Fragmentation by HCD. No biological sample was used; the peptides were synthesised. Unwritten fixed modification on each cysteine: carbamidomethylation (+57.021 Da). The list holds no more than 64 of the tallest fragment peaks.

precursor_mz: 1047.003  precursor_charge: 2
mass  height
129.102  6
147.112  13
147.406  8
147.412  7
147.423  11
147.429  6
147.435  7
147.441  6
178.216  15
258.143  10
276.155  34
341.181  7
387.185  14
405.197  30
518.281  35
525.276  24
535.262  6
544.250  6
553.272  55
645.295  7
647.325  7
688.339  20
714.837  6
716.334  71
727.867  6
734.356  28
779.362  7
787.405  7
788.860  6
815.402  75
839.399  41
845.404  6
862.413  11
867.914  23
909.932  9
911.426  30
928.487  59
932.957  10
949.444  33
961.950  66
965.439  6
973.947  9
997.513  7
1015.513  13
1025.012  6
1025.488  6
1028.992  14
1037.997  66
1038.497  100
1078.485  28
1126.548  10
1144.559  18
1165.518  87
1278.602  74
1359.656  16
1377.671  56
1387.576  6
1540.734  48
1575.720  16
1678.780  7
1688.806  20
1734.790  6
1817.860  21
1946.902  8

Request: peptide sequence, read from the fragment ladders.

Precursor m/z 1047.003, charge 2+, neutral mass 2091.991 Da.

y series, read from the C-terminus, beginning at water plus a proton (19.018):
y1 147.112: +128.094 = K
y2 276.155: +129.043 = E
y3 405.197: +129.042 = E
y4 518.281: +113.084 = L/I
y5 647.325: +129.044 = E
y6 734.356: +87.031 = S
y7 862.413: +128.057 = Q
y8 949.444: +87.031 = S
y9 1078.485: +129.041 = E
y10 1165.518: +87.033 = S
y11 1278.602: +113.084 = L/I
y12 1377.671: +99.069 = V
y13 1540.734: +163.063 = Y
Beyond the last y ion, up to the whole peptide (MH+): 552.26 = a gap, not read here

b ladder, starting at 1.007 for a proton, read from the N-terminus:
b(n) 553.272: +552.265 = a gap, not read here
b(n) 716.334: +163.062 = Y
b(n) 815.402: +99.068 = V
b(n) 928.487: +113.085 = L/I
b(n) 1015.513: +87.026 = S
b(n) 1144.559: +129.046 = E
b(n) 1359.656: +215.097 = a gap that could be N + T, or Q + S
b(n) 1575.720: +216.064 = a gap that could be D + T, or E + S
b(n) 1688.806: +113.086 = L/I
b(n) 1817.860: +129.054 = E
b(n) 1946.902: +129.042 = E
Last b ion to MH+ minus water: 128.09 = K

So far the sequence reads {552.265}YVLSESQSELEEK, with masses in place of the unread parts. L = Leu or Ile.

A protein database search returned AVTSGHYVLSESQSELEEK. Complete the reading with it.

AVTSGH accounts for the 552.265 gap (calc. 552.266).
Peptide mass: 2091.996 Da (calculated).

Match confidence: 0.99
Annotation: y_1-H2O (129.102); y_1 (147.112); y_2-H2O (258.143); y_2 (276.155); b_4-H2O (341.181); y_3-H2O (387.185); y_3 (405.197); y_4 (518.281); a_6 (525.276); b_6-H2O (535.262); b_6 (553.272); y_5 (647.325); a_7 (688.339); b_14-H2O²⁺ (714.837); b_7 (716.334); y_6 (734.356); b_15-H2O²⁺ (779.362); a_8 (787.405); b_8 (815.402); y_14²⁺ (839.399); y_7 (862.413); y_15²⁺ (867.914); y_16²⁺ (911.426); b_9 (928.487); y_8 (949.444); y_17²⁺ (961.950); b_18-NH3²⁺ (965.439); b_18²⁺ (973.947); b_10-H2O (997.513); b_10 (1015.513); precursor-H2O²⁺ (1037.997); precursor-NH3²⁺ (1038.497); y_9 (1078.485); b_11-H2O (1126.548); b_11 (1144.559); y_10 (1165.518); y_11 (1278.602); b_13 (1359.656); y_12 (1377.671); y_13 (1540.734); b_15 (1575.720); b_16 (1688.806); b_17 (1817.860); b_18 (1946.902)